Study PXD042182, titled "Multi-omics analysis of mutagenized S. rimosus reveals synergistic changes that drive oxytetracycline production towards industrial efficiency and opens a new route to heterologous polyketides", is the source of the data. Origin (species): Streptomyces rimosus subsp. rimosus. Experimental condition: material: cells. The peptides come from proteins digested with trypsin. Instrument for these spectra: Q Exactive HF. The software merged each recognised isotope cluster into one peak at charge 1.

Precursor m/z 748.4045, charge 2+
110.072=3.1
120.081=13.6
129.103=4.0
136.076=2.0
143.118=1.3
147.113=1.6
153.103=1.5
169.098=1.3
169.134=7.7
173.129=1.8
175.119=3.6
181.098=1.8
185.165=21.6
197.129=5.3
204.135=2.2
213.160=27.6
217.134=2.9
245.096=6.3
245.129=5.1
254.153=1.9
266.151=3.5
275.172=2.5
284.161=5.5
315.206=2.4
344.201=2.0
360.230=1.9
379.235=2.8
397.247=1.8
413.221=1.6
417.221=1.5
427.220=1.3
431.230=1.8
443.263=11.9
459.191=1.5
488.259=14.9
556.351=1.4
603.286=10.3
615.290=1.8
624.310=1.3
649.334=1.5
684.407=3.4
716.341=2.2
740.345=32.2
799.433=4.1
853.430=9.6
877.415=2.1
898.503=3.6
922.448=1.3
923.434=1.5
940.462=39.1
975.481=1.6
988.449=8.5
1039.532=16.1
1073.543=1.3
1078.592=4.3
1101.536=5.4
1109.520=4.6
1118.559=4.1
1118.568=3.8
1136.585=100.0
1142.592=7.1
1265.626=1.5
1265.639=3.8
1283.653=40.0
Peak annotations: y(1) 175.119 | y(3) 417.221 | y(4) 488.259 | y(5) 603.286 | y(6) 740.345 | y(7) 853.430 | y(7)^2+ 427.220 | y(8) 940.462 | y(9) 1039.532 | y(10) 1136.585 | y(11) 1283.653 | b(2) 213.160 | b(3) 360.230 | b(5) 556.351 | y(8)-H2O 922.448 | y(8)-NH3 923.434 | y(10)-H2O 1118.568 | y(11)-H2O 1265.639 | a(2) 185.165 | internal-PV-CO 169.134 | internal-PV 197.129 | internal-FP-CO 217.134 | internal-FP 245.129 | internal-PVS-H2O 266.151 | internal-PVS 284.161 | internal-VFP 344.201 | internal-PVSI 397.247 | internal-FPVS 431.230 | internal-PVSIHD 649.334 | imm(H) 110.072 | imm(F) 120.081
Candidate: IVFPVSIHDAQNR
Chance of being right: 99%
Modifications: none; Monoisotopic mass: 1494.7943 Da; Backbone bonds with an ion: 10 of 12; Protein match: General stress protein 16U (yceD7, A0ABY3Z3W7); Organism: Streptomyces rimosus; Neutral mass: 1494.794 Da; Order taken from the database: I1-V2, Q11-N12